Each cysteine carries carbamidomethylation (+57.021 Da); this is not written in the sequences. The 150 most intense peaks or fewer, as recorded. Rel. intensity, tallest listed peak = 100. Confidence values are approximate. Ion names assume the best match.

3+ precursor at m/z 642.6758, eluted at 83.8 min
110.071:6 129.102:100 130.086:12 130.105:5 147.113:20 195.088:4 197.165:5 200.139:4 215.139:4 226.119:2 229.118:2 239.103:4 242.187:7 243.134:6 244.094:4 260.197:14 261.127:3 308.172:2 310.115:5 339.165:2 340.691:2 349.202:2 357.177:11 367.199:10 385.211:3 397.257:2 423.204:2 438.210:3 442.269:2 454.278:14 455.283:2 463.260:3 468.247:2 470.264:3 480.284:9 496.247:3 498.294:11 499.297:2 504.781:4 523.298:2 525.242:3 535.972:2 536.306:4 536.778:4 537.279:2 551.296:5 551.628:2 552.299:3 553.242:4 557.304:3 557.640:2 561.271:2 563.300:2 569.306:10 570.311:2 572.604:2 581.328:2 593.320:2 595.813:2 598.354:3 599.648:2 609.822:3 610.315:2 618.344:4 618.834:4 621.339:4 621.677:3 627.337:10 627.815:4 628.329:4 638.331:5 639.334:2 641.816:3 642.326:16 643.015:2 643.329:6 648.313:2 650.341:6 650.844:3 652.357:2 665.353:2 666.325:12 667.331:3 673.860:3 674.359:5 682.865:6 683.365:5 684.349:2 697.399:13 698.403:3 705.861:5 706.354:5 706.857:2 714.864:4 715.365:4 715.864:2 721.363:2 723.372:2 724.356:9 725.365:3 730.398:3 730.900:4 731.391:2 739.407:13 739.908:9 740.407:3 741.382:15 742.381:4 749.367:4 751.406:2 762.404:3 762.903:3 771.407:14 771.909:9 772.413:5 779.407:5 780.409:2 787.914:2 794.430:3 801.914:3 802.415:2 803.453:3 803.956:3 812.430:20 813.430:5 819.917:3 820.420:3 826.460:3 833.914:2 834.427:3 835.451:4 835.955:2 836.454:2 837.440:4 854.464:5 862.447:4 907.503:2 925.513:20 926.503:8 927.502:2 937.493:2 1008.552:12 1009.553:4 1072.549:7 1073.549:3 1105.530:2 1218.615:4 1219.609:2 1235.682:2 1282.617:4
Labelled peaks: y1 +K 147.113, y2 +I 260.197, y3 +H 397.257, y4 +G 454.278, y5 +D 569.306, y6 +K 697.399, y6++ 349.202, y7 +D 812.430, y8 +L 925.513, y8++ 463.260, y9 +M(+15.99) 1072.549, y9++ 536.778, y10++ +L 593.320, y11++ +N 650.341, y12++ +E 714.864, y13++ +L 771.407, y14++ +K 835.451, y14+++ 557.304, b3 +(+27.99)-DIK 385.211, b4 +L 498.294, b5 +E 627.337, b6 +N 741.382, b7 +L 854.464, b14++ 833.914, y1-H2O 129.102, y1-NH3 130.086, y2-H2O 242.187, y5-H2O 551.296, y6-NH3++ 340.691, y8-H2O 907.503, y9-CH4SO 1008.552, y9-CH4SO++ 504.781, y11-CH4SO 1235.682, y11-CH4SO++ 618.344, y12-CH4SO++ 682.865, y12-H2O++ 705.861, y12-NH3++ 706.354, y13-CH4SO++ 739.407, y13-H2O++ 762.404, y14-CH4SO++ 803.453, b2-H2O 239.103, b3-H2O 367.199, b4-H2O 480.284, b5-NH3 610.315, b6-H2O 723.372, b6-NH3 724.356, b7-NH3 837.440, a2 229.118, parent-CH4SO+++ 621.339, int GH 195.088, int LE-CO 215.139, int LE 243.134, int EN 244.094, int LM(+15.99) 261.127, int GHI 308.172, int DGH 310.115, int LEN-H2O 339.165, int LEN 357.177, int KDGH 438.210, int LENL 470.264, imm(H) 110.071, y1-H2O iso1 130.105, y4 iso1 455.283, b4 iso1 499.297, y9++ iso1 537.279, y5-H2O iso1 552.299, y14+++ iso1 557.640, y5 iso1 570.311, parent-CH4SO+++ iso1 621.677, y11++ iso1 650.844, y12-CH4SO++ iso1 683.365, y6 iso1 698.403, y12-NH3++ iso1 706.857, y12++ iso1 715.365, y12++ iso2 715.864, b6-NH3 iso1 725.365, y13-CH4SO++ iso1 739.908, y13-CH4SO++ iso2 740.407, b6 iso1 742.381, y13-H2O++ iso1 762.903, y13++ iso1 771.909, y13++ iso2 772.413, y14-CH4SO++ iso1 803.956, y7 iso1 813.430, y14++ iso1 835.955, y14++ iso2 836.454, y9-CH4SO iso1 1009.553, y9 iso1 1073.549
Best hit: (+27.99)-DIKLENLM(+15.99)LDKDGHIK [0.45] or (+27.99)-DLKLENLM(+15.99)LDKDGHIK [0.45]
Leucine and isoleucine cannot be told apart here.
Observed mass: 1925.006 Da

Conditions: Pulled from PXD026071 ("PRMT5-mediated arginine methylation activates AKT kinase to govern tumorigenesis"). This sample is of Homo sapiens origin. The study asks whether arginine methylation directly regulates AKT kinase activity and identifies PRMT5-mediated symmetric dimethylation of AKT1 at R391. For mass spectrometry, HA-AKT1 was expressed in HEK293T cells, immunoprecipitated, gel-purified and digested to map the methylation site. Protein digestion was performed with trypsin. Setup: Orbitrap Fusion Lumos, HCD.